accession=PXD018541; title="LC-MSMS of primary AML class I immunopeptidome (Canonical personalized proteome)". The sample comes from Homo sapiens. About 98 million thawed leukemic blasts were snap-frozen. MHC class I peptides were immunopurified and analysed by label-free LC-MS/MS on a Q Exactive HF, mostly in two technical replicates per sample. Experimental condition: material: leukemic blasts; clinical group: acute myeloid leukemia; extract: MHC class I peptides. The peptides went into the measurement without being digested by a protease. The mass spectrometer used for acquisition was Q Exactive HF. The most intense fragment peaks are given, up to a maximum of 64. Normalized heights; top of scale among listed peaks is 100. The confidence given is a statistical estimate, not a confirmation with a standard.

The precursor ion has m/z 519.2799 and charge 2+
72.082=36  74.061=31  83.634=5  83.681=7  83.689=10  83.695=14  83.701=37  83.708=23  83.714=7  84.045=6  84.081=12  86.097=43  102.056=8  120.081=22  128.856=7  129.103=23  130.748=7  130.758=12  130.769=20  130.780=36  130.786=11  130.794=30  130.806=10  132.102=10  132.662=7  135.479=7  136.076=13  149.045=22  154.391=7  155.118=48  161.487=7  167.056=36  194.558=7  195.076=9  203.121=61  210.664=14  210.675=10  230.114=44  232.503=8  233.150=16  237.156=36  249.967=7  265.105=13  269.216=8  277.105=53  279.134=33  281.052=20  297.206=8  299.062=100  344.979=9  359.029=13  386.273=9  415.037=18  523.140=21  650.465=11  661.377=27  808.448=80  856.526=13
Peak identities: 72.082 [V immonium], 74.061 [a1], 84.045 [Q-NH3 immonium], 86.097 [L/I immonium], 120.081 [F immonium], 132.102 [y1], 230.114 [b2], 233.150 [y2], 661.377 [y6], 808.448 [y7]
Call: TQFLDTVTL, fair, 70%
Precursor neutral mass: 1036.545 Da